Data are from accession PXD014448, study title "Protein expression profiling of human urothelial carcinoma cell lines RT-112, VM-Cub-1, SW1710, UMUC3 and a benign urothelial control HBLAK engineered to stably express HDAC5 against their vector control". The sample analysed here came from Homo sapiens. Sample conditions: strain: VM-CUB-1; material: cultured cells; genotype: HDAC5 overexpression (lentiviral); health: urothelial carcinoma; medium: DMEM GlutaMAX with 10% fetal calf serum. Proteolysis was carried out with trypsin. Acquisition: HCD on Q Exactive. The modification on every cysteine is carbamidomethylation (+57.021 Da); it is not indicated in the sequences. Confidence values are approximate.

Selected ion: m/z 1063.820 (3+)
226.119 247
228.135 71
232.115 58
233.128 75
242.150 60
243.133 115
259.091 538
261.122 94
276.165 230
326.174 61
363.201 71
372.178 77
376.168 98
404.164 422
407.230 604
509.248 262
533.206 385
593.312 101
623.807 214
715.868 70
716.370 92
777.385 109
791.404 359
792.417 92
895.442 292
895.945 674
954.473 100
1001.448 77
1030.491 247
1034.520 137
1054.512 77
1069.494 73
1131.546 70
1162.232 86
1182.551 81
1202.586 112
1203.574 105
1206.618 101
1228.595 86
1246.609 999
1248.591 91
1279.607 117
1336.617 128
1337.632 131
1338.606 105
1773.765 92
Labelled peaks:
m/z 407.230: y3
m/z 593.312: y4
m/z 791.404: y6
m/z 954.473: y7
m/z 1182.551: y10
m/z 1279.607: y11
m/z 1336.617: y12
m/z 1773.765: y15
m/z 777.385: b8
m/z 226.119: b3-H2O
Peptide: VSGFDALSNGAHFICNYGPGGNYPTWPYK
Confidence: fairly confident
Mods: only the fixed ones | Formula: C147H201N37O42S | Calculated mass: 3188.4451 Da | Share of listed intensity explained: 23% | Bonds covered: 9 of 28 | Protein's organism: Homo sapiens | Observed mass: 3188.438 Da | Residues the ladder does not order: V1-S8, N9-I14, C15-Y17, G20-N22, P24-T25, P27-K29